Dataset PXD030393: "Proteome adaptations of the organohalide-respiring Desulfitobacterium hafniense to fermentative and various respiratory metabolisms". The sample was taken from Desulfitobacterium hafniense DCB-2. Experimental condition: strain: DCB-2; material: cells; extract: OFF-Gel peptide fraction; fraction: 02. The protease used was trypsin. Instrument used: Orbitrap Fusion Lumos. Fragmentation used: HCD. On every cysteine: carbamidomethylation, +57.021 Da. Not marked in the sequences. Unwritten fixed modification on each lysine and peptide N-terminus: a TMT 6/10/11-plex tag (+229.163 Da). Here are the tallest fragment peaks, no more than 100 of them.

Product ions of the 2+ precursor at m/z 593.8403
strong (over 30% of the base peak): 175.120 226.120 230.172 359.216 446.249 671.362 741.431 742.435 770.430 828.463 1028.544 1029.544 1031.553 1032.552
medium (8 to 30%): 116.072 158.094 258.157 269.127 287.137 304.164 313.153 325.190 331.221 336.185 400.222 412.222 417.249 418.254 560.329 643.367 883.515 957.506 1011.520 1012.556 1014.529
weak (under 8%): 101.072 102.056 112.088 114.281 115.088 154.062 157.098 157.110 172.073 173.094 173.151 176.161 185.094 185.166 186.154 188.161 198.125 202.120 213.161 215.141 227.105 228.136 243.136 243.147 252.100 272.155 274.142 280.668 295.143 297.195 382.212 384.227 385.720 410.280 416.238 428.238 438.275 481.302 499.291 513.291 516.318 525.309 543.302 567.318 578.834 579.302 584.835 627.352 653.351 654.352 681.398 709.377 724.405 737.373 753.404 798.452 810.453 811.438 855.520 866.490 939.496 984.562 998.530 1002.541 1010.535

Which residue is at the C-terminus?
R, that is, arginine.

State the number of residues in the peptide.
The peptide is 8 residues long.

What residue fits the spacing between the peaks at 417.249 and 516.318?
The gap comes to 99.069. The residue that fits is valine (V), residue mass 99.068.

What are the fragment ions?
671.36  b4
175.12  y1
770.43  b5
828.46  y7
446.25  b2
230.17  cleaved tag
226.12  internal PQ
359.22  b1
742.44  a5
741.43  y6
643.37  a4
331.22  a1
883.52  b6
325.19  internal PQV
418.25  a2
287.14  y2-NH3
158.09  y1-NH3
1012.56  b7
412.22  internal SPQV
400.22  y3-NH3
304.16  y2
417.25  y3
313.15  internal SPQ
516.32  y4
243.14  internal LE
438.28  internal PQVL
724.41  y6-NH3
215.14  internal LE-CO
584.84  precursor-H2O 2+
112.09  Imm-R-NH3
101.07  Imm-Q
428.24  b2-H2O
198.13  internal PQ-CO
811.44  y7-NH3
753.40  b5-NH3
855.52  a6
185.09  internal SP
567.32  internal PQVLE
102.06  Imm-E
810.45  y7-H2O
543.30  b3
984.56  a7
499.29  y4-NH3
157.11  y1-H2O
213.16  internal VL
295.14  internal SPQ-H2O
185.17  internal VL-CO
627.35  y5-NH3
653.35  b4-H2O
157.10  internal SP-CO
228.14  internal QV
866.49  b6-NH3

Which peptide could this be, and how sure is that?
ESPQVLER
Confidence: 0.99

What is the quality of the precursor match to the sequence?
Theoretical m/z 593.8351; mass error +8.8 ppm.

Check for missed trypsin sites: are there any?
None present.

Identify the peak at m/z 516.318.
m/z: 516.318 | Ion: y4 | Description: the last 4 residues (VLER), charge 1+

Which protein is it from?
DNA-directed DNA polymerase (Dhaf_0050, B8FY14), residues 365 to 372.